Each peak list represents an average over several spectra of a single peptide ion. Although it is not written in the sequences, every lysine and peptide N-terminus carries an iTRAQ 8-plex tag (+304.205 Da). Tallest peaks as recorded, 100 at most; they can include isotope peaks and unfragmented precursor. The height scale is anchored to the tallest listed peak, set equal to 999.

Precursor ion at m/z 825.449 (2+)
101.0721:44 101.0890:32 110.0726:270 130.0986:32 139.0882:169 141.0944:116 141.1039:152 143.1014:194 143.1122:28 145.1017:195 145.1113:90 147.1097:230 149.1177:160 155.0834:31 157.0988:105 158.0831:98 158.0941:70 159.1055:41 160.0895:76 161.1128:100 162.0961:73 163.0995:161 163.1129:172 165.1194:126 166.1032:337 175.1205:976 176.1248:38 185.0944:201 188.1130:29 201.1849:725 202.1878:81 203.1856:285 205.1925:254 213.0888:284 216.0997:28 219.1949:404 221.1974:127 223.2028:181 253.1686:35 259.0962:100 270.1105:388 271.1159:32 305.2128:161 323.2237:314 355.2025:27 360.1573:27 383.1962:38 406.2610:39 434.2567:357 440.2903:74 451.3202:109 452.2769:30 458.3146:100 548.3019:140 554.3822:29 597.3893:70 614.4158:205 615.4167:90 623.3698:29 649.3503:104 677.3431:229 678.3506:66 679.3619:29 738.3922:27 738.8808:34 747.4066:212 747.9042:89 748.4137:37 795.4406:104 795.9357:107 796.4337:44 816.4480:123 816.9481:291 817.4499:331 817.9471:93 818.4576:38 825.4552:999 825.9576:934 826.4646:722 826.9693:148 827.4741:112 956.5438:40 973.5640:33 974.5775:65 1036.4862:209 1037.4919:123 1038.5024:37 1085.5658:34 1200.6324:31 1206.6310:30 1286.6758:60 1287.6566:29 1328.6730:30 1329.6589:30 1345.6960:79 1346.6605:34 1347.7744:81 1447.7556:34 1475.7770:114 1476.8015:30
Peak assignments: 175.1205 y1 +R | 614.4158 y5 | 973.5640 y8 +PFD | 434.2567 b1 +E | 548.3019 b2 +N | 677.3431 b3 +E | 1036.4862 b6 +PFD | 1206.6310 b8 +VA | 1475.7770 b10 +LR | 738.3922 b10(2+) | 158.0941 y1-NH3 | 597.3893 y5-NH3 | 956.5438 y8-NH3 | 1085.5658 y9-NH3 | 406.2610 a1 | 649.3503 a3 | 816.4480 precursor-H2O(2+) | 816.9481 precursor-NH3(2+) | 825.4552 precursor(2+) | 360.1573 PFD internal | 305.2128 cleaved tag | 176.1248 y1 M+1 | 615.4167 y5 M+1 | 678.3506 b3 M+1 | 679.3619 b3 M+2 | 817.4499 precursor-NH3(2+) M+1 | 817.9471 precursor-NH3(2+) M+2 | 818.4576 precursor-NH3(2+) M+3 | 825.9576 precursor(2+) M+1 | 826.4646 precursor(2+) M+2 | 826.9693 precursor(2+) M+3 | 1037.4919 b6 M+1 | 1038.5024 b6 M+2 | 1476.8015 b10 M+1
Top candidate: ENEPFDVALRR (99%)
Mods: only the fixed ones; Calculated mass: 1648.8840 Da; Cleavages seen: 6 of 10; From protein: Small ribosomal subunit protein bS21 (rpsU, P68679); Protein positions: 8-18; Order not fixed by the main ion series: P4-D6, V7-A8, L9-R10

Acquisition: The sample originates from Escherichia coli. Method used for fragmentation: HCD.